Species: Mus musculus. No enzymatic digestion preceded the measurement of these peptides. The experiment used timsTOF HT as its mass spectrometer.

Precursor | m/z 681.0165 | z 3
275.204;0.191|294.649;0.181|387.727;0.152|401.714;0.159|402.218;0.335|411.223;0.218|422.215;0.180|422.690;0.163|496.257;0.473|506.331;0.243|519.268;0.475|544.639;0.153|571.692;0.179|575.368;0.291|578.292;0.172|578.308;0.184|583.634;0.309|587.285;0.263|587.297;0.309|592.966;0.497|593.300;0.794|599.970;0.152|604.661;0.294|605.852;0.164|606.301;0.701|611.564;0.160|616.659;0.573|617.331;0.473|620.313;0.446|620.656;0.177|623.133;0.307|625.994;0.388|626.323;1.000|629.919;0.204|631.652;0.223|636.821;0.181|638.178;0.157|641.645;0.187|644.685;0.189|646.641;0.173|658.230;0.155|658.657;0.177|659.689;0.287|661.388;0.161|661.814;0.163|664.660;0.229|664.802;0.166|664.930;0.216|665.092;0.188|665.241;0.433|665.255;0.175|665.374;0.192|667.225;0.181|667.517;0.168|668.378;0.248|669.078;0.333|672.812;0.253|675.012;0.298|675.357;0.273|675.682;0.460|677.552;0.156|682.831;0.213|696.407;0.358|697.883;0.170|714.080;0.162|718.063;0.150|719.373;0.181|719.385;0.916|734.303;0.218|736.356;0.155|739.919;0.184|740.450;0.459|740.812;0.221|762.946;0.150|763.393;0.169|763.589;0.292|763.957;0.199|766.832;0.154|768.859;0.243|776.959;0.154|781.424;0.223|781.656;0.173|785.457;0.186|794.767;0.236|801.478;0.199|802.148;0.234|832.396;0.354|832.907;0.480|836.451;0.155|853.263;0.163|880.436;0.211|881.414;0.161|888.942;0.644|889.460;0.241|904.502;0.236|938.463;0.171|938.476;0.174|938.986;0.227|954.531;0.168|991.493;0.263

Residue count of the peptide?
17 amino acid residues.

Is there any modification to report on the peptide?
Yes. Mods: oxidation on M10.

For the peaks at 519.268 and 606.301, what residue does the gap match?
The two peaks differ by 87.033; this matches serine (S), residue mass 87.032.

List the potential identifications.
- RSQFSLTNGM(ox)YPHKLVF [0.99]

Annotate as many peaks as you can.
506.331: y4+, 740.450: y6+ +PH, 599.970: y15+++, 519.268: b4+, 606.301: b5+ +S, 719.385: b6+ +L, 991.493: b9+ +TNG, 496.257: b9++, 832.396: b14++, 888.942: b15++ +L, 938.476: b16++ +V, 294.649: b5-H2O++, 401.714: b7-H2O++, 880.436: b15-NH3++, 578.308: a5+, 675.012: parent-H2O+++, 575.368: internal PHKLV